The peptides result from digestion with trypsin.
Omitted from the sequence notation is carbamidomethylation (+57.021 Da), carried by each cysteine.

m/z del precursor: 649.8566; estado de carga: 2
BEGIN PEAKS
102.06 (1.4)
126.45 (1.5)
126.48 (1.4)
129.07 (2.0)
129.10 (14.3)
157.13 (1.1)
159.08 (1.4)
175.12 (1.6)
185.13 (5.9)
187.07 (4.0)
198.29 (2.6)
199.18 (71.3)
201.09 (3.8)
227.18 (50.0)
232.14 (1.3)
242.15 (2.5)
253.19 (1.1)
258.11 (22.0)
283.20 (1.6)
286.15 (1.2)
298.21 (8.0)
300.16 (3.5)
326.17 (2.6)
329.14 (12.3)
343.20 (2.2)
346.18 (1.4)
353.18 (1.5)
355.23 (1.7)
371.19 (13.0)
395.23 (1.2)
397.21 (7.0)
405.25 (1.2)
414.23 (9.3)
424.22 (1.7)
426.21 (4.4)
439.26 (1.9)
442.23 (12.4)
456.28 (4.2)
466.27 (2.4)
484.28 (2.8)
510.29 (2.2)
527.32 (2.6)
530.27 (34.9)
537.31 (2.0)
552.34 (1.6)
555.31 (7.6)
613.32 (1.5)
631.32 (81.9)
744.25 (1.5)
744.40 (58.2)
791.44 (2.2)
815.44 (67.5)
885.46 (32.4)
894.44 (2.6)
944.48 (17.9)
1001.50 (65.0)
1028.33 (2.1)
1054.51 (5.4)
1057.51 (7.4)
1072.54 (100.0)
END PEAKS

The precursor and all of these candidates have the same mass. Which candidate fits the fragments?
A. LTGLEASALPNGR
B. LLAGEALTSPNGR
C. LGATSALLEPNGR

B. Matched fragment ions of the b and y series: 3 for A, 15 for B and 5 for C.

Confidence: very high, 99%
Ions assigned:
- Imm-E, 102.06
- AG internal, 129.07
- LA-CO internal, 157.13
- GE-CO internal, 159.08
- y1, 175.12
- LA internal, 185.13
- GE internal, 187.07
- a2, 199.18
- EA internal, 201.09
- b2, 227.18
- y2, 232.14
- LAG internal, 242.15
- AGE internal, 258.11
- b3, 298.21
- AGEA internal, 329.14
- y3, 346.18
- b4, 355.23
- LAGE internal, 371.19
- y4-NH3, 426.21
- a5, 456.28
- b5-H2O, 466.27
- b5, 484.28
- a6, 527.32
- y5, 530.27
- b6, 555.31
- y6, 631.32
- y7, 744.40
- y8, 815.44
- y9, 944.48
- y10, 1001.50
- y11, 1072.54